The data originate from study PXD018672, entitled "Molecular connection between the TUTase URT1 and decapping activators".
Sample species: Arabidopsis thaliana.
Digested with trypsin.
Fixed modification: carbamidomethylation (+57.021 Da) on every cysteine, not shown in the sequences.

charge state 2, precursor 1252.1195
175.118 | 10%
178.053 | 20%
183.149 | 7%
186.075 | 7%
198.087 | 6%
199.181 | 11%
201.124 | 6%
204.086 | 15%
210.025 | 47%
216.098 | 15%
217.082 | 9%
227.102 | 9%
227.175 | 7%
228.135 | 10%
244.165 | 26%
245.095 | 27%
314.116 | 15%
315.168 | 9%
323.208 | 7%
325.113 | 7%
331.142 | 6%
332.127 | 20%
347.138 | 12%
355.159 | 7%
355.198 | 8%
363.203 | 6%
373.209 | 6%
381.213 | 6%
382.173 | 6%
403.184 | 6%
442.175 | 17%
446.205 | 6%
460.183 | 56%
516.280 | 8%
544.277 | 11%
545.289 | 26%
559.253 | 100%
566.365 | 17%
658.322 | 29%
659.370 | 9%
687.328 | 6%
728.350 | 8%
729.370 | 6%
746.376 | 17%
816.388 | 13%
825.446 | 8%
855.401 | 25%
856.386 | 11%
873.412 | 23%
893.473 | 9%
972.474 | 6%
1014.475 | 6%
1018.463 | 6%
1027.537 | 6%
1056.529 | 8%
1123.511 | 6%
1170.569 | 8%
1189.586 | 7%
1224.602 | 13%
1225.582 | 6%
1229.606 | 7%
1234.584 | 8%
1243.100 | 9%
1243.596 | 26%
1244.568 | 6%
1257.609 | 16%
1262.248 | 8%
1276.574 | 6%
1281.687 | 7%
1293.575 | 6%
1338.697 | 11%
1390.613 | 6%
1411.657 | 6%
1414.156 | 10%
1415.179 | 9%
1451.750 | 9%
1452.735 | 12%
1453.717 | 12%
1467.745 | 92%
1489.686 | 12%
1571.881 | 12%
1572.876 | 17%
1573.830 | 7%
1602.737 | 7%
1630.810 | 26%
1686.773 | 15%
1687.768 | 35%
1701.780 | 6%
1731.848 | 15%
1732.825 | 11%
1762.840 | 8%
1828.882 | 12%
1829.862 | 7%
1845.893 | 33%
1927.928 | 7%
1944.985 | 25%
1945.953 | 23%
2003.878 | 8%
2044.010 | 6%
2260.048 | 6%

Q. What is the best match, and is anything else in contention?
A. [+42.0106]-AMSQVVNTYPLSNYSFGTKEPK
Posterior probability: 90%

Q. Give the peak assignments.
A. 244.165 [y2]; 373.209 [y3]; 659.370 [y6]; 893.473 [y8]; 1056.529 [y9]; 1170.569 [y10]; 1257.609 [y11]; 1467.745 [y13]; 1630.810 [y14]; 1731.848 [y15]; 1845.893 [y16]; 1944.985 [y17]; 2044.010 [y18]; 245.095 [b2]; 332.127 [b3]; 460.183 [b4]; 559.253 [b5]; 658.322 [b6]; 873.412 [b8]; 2260.048 [b20]; 355.198 [y3-H2O]; 1828.882 [y16-NH3]; 1927.928 [y17-NH3]; 314.116 [b3-H2O]; 442.175 [b4-H2O]; 855.401 [b8-H2O]; 856.386 [b8-NH3]; 1018.463 [b9-H2O]; 1243.100 [parent-H2O++]; 1243.596 [parent-NH3++]; 198.087 [internal-SQ-H2O]; 201.124 [internal-LS]; 216.098 [internal-SQ]; 227.102 [internal-EP]; 228.135 [internal-QV]; 315.168 [internal-SQV]; 347.138 [internal-MSQ]; 446.205 [internal-MSQV]

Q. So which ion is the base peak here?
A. That's b5 at m/z 559.253, in other words the first 5 residues (AMSQV), charge 1+.

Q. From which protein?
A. Pre-mRNA cleavage factor Im 25 kDa subunit 2 (CFIS2, Q8GXS3), residues 2 to 23.